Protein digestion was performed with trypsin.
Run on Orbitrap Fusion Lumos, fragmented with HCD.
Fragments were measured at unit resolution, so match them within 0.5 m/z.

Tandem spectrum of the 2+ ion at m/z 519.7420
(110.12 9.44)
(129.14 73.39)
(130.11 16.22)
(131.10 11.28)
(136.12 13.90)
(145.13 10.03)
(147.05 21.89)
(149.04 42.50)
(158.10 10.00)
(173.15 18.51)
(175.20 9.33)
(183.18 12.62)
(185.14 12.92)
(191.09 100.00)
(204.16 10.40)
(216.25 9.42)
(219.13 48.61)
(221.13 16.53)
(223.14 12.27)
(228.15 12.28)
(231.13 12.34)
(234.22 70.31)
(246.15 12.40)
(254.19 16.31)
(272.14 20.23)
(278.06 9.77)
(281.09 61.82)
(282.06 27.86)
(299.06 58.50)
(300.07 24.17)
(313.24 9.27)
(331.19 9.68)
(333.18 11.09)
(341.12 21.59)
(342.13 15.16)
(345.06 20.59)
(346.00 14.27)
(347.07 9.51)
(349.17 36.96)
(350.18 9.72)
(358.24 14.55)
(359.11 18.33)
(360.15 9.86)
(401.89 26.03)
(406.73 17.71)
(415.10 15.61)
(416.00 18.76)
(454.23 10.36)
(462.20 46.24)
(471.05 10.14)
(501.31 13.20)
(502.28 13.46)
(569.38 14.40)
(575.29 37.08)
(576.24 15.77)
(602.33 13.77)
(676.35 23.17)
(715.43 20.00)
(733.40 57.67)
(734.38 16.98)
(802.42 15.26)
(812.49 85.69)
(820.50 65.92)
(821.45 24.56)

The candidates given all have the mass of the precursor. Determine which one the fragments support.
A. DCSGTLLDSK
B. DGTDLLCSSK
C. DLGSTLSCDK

A (DCSGTLLDSK).

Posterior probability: 0.99
Fragment matches: {"y1": 147.05, "y2": 234.22, "y3": 349.17, "y4": 462.20, "y5": 575.29, "y6": 676.35, "y7": 733.40, "y8": 820.50, "b2": 219.13, "y1-H2O": 129.14, "y3-H2O": 331.19, "y7-H2O": 715.43, "b4-H2O": 345.06, "a2": 191.09, "a3": 278.06, "y3 isotope": 350.18, "y5 isotope": 576.24, "y7 isotope": 734.38, "y8 isotope": 821.45}